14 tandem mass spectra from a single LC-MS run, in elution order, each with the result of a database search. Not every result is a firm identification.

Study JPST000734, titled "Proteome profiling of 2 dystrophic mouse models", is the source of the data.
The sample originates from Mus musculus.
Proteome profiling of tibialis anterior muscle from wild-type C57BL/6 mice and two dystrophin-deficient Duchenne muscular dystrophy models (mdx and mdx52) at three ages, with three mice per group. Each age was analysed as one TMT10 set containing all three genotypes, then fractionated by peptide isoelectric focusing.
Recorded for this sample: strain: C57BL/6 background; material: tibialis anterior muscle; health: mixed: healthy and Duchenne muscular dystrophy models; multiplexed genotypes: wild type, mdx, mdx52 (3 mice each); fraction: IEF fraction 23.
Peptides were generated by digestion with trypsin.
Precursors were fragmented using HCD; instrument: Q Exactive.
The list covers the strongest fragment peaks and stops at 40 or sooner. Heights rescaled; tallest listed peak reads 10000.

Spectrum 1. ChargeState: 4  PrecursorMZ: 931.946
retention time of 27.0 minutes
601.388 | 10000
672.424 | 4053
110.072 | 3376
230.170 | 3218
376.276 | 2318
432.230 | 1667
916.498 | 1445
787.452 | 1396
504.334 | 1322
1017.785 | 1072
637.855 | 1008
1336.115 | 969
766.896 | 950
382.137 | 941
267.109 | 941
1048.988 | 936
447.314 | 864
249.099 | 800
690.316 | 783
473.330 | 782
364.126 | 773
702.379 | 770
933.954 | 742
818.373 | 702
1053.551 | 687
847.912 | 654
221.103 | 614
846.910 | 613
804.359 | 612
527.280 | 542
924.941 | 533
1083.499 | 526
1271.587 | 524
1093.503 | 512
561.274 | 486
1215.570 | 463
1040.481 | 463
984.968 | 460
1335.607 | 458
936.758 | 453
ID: (+229.16)-SDEENLK(+229.16)EEC(+57.02)SSTESTQQEHEDAPGAK(+229.16) via the M+2 peak
Conf.: near certain, 98%
Cleavages seen: 17 of 26
Order not shown by the fragments: S1-D2, L6-K7, S11-E14, S15-E19
Peak labels: 110.072 is imm(H), 230.170 is intact tag, 249.099 is EH-H2O internal, 267.109 is EH internal, 364.126 is HED-H2O internal, 376.276 is y(1), 382.137 is HED internal, 432.230 is b(2), 447.314 is y(2), 504.334 is y(3), 527.280 is y(8)^2, 561.274 is b(3), 601.388 is y(4), 637.855 is b(7)^2, 672.424 is y(5), 690.316 is b(4), 702.379 is b(8)^2, 766.896 is b(9)^2, 787.452 is y(6), 804.359 is b(5), 846.910 is b(10)^2, 916.498 is y(7), 924.941 is b(12)-H2O^2, 1017.785 is b(22)^3, 1040.481 is b(14)-NH3^2, 1048.988 is b(14)^2, 1053.551 is y(8), 1083.499 is b(15)-H2O^2, 1335.607 is b(19)^2, 1336.115 is b(19)^2 isotope

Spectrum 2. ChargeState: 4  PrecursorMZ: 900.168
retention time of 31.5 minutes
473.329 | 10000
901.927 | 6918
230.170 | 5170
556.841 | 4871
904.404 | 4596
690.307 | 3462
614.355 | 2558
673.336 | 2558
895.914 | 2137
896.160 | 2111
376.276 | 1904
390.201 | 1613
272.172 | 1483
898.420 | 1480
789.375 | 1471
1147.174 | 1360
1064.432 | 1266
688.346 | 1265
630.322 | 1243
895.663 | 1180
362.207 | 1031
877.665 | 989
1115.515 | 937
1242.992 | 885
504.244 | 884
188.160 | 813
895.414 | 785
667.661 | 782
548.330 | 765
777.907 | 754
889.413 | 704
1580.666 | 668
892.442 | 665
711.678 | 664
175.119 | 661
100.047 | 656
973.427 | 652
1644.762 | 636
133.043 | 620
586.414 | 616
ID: (+229.16)-C(+57.02)NGEVDC(+57.02)ITGEDESRC(+57.02)EEDRQQNIPK(+229.16) via the M+1 peak
Conf.: near certain, 98%
Cleavages seen: 14 of 25
Order not shown by the fragments: G3-E4, I8-E11, S14-E18, R20-N23
Peak labels: 133.043 is imm(C(cam)), 230.170 is intact tag, 362.207 is a(1), 376.276 is y(1), 390.201 is b(1), 473.329 is y(2), 504.244 is b(2), 548.330 is y(7)-NH3^2, 556.841 is y(7)^2, 586.414 is y(3), 614.355 is y(8)^2, 630.322 is y(13)^3, 673.336 is y(14)^3, 690.307 is b(4), 711.678 is y(15)^3, 789.375 is b(5), 895.414 is precursor-H2O^4, 895.663 is precursor-NH3^4, 895.914 is precursor-NH3^4 isotope, 896.160 is precursor-NH3^4 2nd isotope, 898.420 is y(20)^3, 904.404 is b(6), 1064.432 is b(7), 1242.992 is b(19)^2

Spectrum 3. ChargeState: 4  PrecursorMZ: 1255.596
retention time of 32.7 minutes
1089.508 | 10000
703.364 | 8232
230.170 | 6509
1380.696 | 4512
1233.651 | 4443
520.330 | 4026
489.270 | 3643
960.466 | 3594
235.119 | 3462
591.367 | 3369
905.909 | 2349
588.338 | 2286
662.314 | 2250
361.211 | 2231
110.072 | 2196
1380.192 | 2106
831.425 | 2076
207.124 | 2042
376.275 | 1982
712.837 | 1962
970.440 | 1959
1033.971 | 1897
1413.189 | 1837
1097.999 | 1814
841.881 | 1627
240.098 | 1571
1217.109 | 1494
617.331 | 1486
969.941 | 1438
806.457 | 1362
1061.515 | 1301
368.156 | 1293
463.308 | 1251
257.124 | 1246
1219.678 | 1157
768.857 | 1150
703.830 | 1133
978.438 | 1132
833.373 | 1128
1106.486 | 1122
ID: (+229.16)-MQVDQEEPHTEEQQQQPQTPAENK(+229.16)AESEEM(+15.99)ETSQAGSK(+229.16) via the M+2 peak
Conf.: likely, 80%
Alternatives: (+229.16)-MQVDQEEPHTEEQQQQP(+15.99)QTPAENK(+229.16)AESEEMETSQAGSK(+229.16) via the M+2 peak - long shot, 5%; (+229.16)-MQVDQEEPHTEEQQQQPQTP(+15.99)AENK(+229.16)AESEEMETSQAGSK(+229.16) via the M+2 peak - long shot, 5%
The doubt is over which residue is modified.
Peak labels under the best match: 110.072 is imm(H), 207.124 is PH-CO internal, 230.170 is intact tag, 235.119 is PH internal, 257.124 is QQ internal, 361.211 is b(1), 368.156 is HTE internal, 376.275 is y(1), 463.308 is y(2), 489.270 is b(2), 520.330 is y(3), 588.338 is b(3), 591.367 is y(4), 662.314 is b(9)^2, 703.364 is b(4), 703.830 is b(10)-H2O^2, 712.837 is b(10)^2, 806.457 is y(6), 831.425 is b(5), 833.373 is b(12)-NH3^2, 841.881 is b(12)^2, 905.909 is b(13)^2, 960.466 is b(6), 969.941 is b(14)^2, 970.440 is b(14)^2 isotope, 1033.971 is b(15)^2, 1061.515 is a(7), 1089.508 is b(7), 1097.999 is b(16)^2

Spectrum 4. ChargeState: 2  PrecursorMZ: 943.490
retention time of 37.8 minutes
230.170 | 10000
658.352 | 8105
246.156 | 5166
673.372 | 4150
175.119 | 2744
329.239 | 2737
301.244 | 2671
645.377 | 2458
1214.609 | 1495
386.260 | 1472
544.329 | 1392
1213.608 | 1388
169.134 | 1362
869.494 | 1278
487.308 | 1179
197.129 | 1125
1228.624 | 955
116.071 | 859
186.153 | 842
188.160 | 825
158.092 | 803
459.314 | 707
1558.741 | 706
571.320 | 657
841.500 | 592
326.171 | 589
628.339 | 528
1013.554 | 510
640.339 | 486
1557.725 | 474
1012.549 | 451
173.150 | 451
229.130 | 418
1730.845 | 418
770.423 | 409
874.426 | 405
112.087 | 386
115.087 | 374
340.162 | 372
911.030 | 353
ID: (+229.16)-VGTGEPVE(+14.02)TDSPVEAR
Conf.: very likely, 90%
Cleavages seen: 12 of 15
Order not shown by the fragments: T9-D10, P12-E14
Peak labels: 112.087 is imm(R-NH3), 158.092 is y(1)-NH3, 169.134 is PV-CO internal, 175.119 is y(1), 197.129 is PV internal, 229.130 is y(2)-NH3, 230.170 is intact tag, 246.156 is y(2), 301.244 is a(1), 326.171 is EPV internal, 329.239 is b(1), 386.260 is b(2), 459.314 is a(3), 487.308 is b(3), 544.329 is b(4), 571.320 is y(5), 640.339 is y(6)-H2O, 645.377 is a(5), 658.352 is y(6), 673.372 is b(5), 770.423 is b(6), 841.500 is a(7), 869.494 is b(7), 874.426 is y(8), 1012.549 is b(8), 1013.554 is b(8) isotope, 1213.608 is y(11), 1214.609 is y(11) isotope, 1228.624 is b(10)

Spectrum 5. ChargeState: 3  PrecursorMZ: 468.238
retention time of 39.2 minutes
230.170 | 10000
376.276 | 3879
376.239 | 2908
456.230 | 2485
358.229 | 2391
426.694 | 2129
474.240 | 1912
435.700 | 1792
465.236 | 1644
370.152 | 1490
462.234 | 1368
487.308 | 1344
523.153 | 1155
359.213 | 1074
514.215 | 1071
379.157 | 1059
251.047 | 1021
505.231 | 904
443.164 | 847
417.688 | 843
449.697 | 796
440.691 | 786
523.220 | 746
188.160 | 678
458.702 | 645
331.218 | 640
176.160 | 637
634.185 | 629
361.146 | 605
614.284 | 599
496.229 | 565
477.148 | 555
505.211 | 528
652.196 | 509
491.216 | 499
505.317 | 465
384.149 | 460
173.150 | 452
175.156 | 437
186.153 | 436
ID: no peptide assigned

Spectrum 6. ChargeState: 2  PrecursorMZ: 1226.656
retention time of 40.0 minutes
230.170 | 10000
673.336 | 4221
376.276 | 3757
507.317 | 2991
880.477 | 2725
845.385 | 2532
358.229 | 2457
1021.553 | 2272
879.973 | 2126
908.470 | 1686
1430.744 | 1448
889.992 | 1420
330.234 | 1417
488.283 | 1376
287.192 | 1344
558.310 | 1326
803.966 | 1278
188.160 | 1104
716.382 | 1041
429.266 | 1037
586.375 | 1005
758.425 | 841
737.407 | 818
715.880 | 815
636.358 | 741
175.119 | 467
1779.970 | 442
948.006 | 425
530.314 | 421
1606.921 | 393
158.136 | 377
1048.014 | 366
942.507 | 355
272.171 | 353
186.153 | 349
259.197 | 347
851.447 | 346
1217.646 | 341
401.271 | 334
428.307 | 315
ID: (+229.16)-GAAEDGDK(+229.16)LDIGNTEMK(+229.16) via the M+1 peak
Conf.: near certain, 99%
Cleavages seen: 13 of 16
Order not shown by the fragments: G6-D7, K8-D10
Peak labels: 230.170 is intact tag, 259.197 is a(1), 287.192 is b(1), 330.234 is a(2), 358.229 is b(2), 376.276 is y(1), 401.271 is a(3), 429.266 is b(3), 507.317 is y(2), 530.314 is a(4), 558.310 is b(4), 586.375 is DK(+229.16)L internal, 636.358 is y(3), 673.336 is b(5), 715.880 is b(10)^2, 716.382 is b(10)^2 isotope, 737.407 is y(4), 803.966 is y(10)^2, 845.385 is b(7), 851.447 is y(5), 889.992 is y(12)^2, 908.470 is y(6), 1021.553 is y(7), 1217.646 is precursor-NH3^2, 1430.744 is b(10), 1606.921 is y(10)

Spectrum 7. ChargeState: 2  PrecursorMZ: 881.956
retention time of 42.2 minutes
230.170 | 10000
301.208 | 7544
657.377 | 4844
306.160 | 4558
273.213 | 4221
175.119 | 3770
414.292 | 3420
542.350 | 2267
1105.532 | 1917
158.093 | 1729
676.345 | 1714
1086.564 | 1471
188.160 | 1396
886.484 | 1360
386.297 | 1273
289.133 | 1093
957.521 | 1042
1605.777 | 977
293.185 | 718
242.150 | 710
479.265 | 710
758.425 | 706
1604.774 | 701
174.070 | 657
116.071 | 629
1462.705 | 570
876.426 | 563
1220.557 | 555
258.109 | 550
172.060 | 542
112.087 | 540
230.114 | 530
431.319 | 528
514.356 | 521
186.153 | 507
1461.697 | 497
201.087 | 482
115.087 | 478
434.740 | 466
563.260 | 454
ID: (+229.16)-ALQDTQAEIQEMR via the M+1 peak
Conf.: near certain, 99%
Cleavages seen: 11 of 12
Order not shown by the fragments: Q10-E11
Peak labels: 112.087 is imm(R-NH3), 158.093 is y(1)-NH3, 175.119 is y(1), 201.087 is AE internal, 230.114 is TQ internal, 230.170 is intact tag, 242.150 is LQ internal, 258.109 is QE internal, 273.213 is a(1), 289.133 is y(2)-NH3, 301.208 is b(1), 306.160 is y(2), 386.297 is a(2), 414.292 is b(2), 514.356 is a(3), 542.350 is b(3), 563.260 is y(4), 657.377 is b(4), 676.345 is y(5), 758.425 is b(5), 876.426 is y(7), 886.484 is b(6), 957.521 is b(7), 1086.564 is b(8), 1105.532 is y(9), 1220.557 is y(10), 1461.697 is y(12), 1462.705 is y(12) isotope

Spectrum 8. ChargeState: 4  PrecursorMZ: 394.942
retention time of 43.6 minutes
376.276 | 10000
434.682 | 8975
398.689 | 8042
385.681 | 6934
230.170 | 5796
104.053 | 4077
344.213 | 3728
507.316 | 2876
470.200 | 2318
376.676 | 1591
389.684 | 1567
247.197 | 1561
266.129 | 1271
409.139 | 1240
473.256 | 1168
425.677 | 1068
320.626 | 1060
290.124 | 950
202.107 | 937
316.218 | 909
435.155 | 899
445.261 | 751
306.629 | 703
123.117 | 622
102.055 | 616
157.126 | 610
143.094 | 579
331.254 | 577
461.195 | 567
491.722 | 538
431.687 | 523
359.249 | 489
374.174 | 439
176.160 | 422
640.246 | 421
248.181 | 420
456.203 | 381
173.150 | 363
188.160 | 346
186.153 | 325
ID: not identified

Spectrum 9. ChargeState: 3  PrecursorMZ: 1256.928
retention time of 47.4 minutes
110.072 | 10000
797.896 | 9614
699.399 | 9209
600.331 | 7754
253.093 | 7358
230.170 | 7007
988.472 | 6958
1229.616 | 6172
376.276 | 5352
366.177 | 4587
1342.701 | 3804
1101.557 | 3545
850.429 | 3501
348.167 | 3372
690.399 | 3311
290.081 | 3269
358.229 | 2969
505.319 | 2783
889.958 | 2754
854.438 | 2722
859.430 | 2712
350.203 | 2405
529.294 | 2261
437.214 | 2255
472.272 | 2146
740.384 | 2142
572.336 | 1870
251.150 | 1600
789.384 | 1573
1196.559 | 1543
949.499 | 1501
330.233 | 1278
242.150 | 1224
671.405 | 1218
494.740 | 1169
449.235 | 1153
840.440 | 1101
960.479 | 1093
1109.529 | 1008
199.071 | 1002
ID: (+229.16)-QNGAVC(+57.02)ELQIHDLAVEDTGEYSC(+57.02)VC(+57.02)GQEK(+229.16) via the M+1 peak
Conf.: near certain, 99%
Cleavages seen: 21 of 28
Order not shown by the fragments: V15-Y21, G26-Q27
Peak labels: 110.072 is imm(H), 230.170 is intact tag, 242.150 is LQ internal, 251.150 is IH internal, 253.093 is HD internal, 290.081 is C(+57.02)E internal, 330.233 is a(1), 358.229 is b(1), 366.177 is IHD internal, 376.276 is y(1), 437.214 is HDLA internal, 472.272 is b(2), 505.319 is y(2), 529.294 is b(3), 572.336 is a(4), 600.331 is b(4), 671.405 is a(5), 690.399 is y(4), 699.399 is b(5), 740.384 is b(11)^2, 789.384 is b(12)-NH3^2, 797.896 is b(12)^2, 850.429 is y(5), 854.438 is b(13)^2, 859.430 is b(6), 889.958 is b(14)^2, 949.499 is y(6), 960.479 is a(7), 988.472 is b(7), 1101.557 is b(8), 1109.529 is y(7), 1196.559 is y(8), 1229.616 is b(9), 1342.701 is b(10)

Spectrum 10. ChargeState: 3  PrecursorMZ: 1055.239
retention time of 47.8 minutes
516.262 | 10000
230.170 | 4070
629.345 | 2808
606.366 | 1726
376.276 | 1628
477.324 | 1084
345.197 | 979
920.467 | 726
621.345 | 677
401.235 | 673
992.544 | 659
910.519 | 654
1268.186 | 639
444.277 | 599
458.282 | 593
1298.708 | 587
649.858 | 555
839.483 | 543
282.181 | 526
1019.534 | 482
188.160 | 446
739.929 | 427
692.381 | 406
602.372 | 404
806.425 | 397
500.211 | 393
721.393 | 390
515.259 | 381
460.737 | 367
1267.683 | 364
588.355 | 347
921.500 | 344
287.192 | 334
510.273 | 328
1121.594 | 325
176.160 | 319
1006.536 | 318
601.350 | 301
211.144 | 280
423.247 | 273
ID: (+229.16)-GNDIPLALESTNTEK(+229.16)EASLDETK(+229.16) via the M+1 peak
Conf.: near certain, 98%
Cleavages seen: 14 of 22
Order not shown by the fragments: P5-L6, L8-E14, S18-L19
Peak labels: 211.144 is IP internal, 230.170 is intact tag, 282.181 is PLA internal, 287.192 is b(1), 376.276 is y(1), 401.235 is b(2), 477.324 is y(2), 516.262 is b(3), 588.355 is y(3)-H2O, 601.350 is a(4), 606.366 is y(3), 629.345 is b(4), 721.393 is y(4), 739.929 is y(9)^2, 839.483 is b(6), 910.519 is b(7), 921.500 is y(6), 992.544 is y(7), 1121.594 is y(8), 1267.683 is y(19)^2, 1268.186 is y(19)^2 isotope

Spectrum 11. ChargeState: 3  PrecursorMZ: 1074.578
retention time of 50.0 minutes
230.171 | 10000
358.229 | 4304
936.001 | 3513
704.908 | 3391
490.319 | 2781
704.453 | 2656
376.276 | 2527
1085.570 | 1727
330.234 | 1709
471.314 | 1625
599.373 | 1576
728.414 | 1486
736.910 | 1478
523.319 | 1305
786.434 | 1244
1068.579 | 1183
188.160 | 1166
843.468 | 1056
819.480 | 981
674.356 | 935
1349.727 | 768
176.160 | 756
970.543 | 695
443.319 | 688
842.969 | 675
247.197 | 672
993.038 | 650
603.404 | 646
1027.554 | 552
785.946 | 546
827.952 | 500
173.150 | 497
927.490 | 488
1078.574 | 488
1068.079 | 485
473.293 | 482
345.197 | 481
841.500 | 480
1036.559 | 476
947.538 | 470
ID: (+229.16)-QLQELEDK(+229.16)QNADISAMQDTINK(+229.16) via the M+2 peak
Conf.: near certain, 98%
Cleavages seen: 17 of 21
Order not shown by the fragments: K8-Q9, A11-D12, I13-A15
Peak labels: 230.171 is intact tag, 330.234 is a(1), 358.229 is b(1), 376.276 is y(1), 443.319 is a(2), 471.314 is b(2), 473.293 is y(2)-NH3, 490.319 is y(2), 599.373 is b(3), 603.404 is y(3), 704.453 is y(4), 728.414 is b(4), 785.946 is b(9)^2, 819.480 is y(5), 841.500 is b(5), 842.969 is b(10)^2, 843.468 is b(10)^2 isotope, 927.490 is b(12)-NH3^2, 936.001 is b(12)^2, 947.538 is y(6), 970.543 is b(6), 1027.554 is b(14)-NH3^2, 1068.079 is y(15)^2, 1068.579 is y(15)^2 isotope, 1078.574 is y(7), 1085.570 is b(7), 1349.727 is y(10)

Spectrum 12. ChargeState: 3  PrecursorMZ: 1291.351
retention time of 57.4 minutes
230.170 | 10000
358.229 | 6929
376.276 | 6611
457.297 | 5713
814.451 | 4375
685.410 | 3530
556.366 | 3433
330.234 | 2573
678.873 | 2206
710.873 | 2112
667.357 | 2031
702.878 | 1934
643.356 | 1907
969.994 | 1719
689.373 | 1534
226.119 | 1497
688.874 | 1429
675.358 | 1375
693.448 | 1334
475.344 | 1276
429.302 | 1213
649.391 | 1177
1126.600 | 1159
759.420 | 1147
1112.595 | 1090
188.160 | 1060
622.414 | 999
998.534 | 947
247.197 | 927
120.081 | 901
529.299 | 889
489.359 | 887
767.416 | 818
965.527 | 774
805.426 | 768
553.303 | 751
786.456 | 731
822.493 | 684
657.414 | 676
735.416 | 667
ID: (+229.16)-QVVEEPSPQLPADK(+229.16)FSADFVDFTSQC(+57.02)LK(+229.16) via the M+2 peak
Conf.: very likely, 90%
Cleavages seen: 11 of 27
Order not shown by the fragments: P6-S7, P8-D21, T23-Q25
Peak labels: 120.081 is imm(F), 226.119 is PQ internal, 230.170 is intact tag, 330.234 is a(1), 358.229 is b(1), 376.276 is y(1), 429.302 is a(2), 457.297 is b(2), 489.359 is y(2), 556.366 is b(3), 649.391 is y(3), 657.414 is a(4), 685.410 is b(4), 786.456 is a(5), 814.451 is b(5), 965.527 is y(6), 998.534 is b(7), 1112.595 is y(7)

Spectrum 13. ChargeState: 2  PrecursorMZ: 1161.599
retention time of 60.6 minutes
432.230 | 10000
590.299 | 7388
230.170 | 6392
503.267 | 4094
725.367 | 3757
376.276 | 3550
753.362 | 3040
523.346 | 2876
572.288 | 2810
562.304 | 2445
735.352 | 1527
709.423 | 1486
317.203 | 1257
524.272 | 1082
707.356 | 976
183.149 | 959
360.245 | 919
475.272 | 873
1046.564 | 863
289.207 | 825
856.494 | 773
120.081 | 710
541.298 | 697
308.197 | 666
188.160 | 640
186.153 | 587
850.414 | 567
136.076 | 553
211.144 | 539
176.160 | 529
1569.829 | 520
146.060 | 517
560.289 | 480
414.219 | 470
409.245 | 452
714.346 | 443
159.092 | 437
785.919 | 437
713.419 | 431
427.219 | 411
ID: (+229.16)-SDASYPPITDW(+3.99)FWFK(+229.16)
Conf.: very likely, 90%
Cleavages seen: 11 of 14
Order not shown by the fragments: P7-D10
Peak labels: 120.081 is imm(F), 136.076 is imm(Y), 159.092 is imm(W), 183.149 is PI-CO internal, 211.144 is PI internal, 230.170 is intact tag, 289.207 is a(1), 308.197 is PPI internal, 317.203 is b(1), 376.276 is y(1), 409.245 is PPIT internal, 414.219 is b(2)-H2O, 427.219 is PITD internal, 432.230 is b(2), 475.272 is a(3), 503.267 is b(3), 523.346 is y(2), 524.272 is PPITD internal, 562.304 is a(4), 572.288 is b(4)-H2O, 590.299 is b(4), 709.423 is y(3), 714.346 is PPITDW(+3.99) internal, 725.367 is a(5), 735.352 is b(5)-H2O, 753.362 is b(5), 850.414 is b(6), 856.494 is y(4), 1046.564 is y(5), 1569.829 is y(10)

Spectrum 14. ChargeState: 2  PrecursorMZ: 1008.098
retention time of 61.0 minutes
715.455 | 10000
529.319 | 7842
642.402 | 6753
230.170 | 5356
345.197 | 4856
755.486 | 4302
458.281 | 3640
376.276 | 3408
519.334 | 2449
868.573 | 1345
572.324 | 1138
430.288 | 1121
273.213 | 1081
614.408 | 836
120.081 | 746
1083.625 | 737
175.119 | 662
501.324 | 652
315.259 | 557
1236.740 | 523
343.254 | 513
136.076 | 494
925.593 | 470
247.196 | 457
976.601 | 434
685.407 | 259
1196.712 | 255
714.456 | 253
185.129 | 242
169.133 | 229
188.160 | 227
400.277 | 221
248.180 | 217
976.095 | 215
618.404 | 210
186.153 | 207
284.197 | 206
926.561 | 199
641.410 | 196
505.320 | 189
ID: (+229.16)-DLAILLGM(+15.99)LDPVE(+14.02)K(+229.16)
Conf.: very likely, 90%
Cleavages seen: 11 of 13
Order not shown by the fragments: M8-D10
Peak labels: 185.129 is LA internal, 230.170 is intact tag, 284.197 is LLG internal, 345.197 is b(1), 376.276 is y(1), 430.288 is a(2), 458.281 is b(2), 501.324 is a(3), 519.334 is y(2), 529.319 is b(3), 614.408 is a(4), 618.404 is y(3), 642.402 is b(4), 715.455 is y(4), 755.486 is b(5), 868.573 is b(6), 925.593 is b(7), 976.095 is precursor-CH4SO^2, 976.601 is precursor-CH4SO^2 isotope, 1083.625 is y(8)-CH4SO, 1196.712 is y(9)-CH4SO, 1236.740 is b(10)-CH4SO